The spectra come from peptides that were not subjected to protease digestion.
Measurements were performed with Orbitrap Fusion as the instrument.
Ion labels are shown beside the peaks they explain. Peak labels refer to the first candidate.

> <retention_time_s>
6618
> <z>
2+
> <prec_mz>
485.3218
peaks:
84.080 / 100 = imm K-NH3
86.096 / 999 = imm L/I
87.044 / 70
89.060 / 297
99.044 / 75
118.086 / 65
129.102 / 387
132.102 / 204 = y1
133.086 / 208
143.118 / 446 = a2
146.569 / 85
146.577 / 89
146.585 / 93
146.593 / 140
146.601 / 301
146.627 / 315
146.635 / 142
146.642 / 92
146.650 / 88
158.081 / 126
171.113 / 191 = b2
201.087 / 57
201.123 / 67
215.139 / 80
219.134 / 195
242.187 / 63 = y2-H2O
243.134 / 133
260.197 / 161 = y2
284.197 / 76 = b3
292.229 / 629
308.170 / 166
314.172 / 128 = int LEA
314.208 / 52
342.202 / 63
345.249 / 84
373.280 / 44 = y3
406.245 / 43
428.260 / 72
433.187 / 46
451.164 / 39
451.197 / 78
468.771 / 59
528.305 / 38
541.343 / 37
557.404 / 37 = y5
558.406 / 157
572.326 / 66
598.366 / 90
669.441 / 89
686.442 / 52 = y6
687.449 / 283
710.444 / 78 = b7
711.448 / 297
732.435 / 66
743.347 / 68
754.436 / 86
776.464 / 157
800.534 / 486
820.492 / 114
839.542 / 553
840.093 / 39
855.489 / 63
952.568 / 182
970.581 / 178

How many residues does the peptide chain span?
Residues: 9.

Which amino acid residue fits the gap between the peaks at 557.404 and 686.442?
For a gap of 129.038, the match is glutamate (E), with residue mass 129.043.

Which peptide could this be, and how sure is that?
GLLEALLKI, confident

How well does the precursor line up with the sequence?
The error is +2.1 ppm relative to the theoretical m/z of 485.3208.

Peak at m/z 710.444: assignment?
The ion b7 accounts for m/z 710.444: the first 7 residues (GLLEALL), charge 1+.

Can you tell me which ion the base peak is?
m/z 86.096 is imm L/I: the immonium ion of leucine or isoleucine.

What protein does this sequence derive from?
THO complex subunit 2 (THOC2, Q8NI27), residues 347 to 355.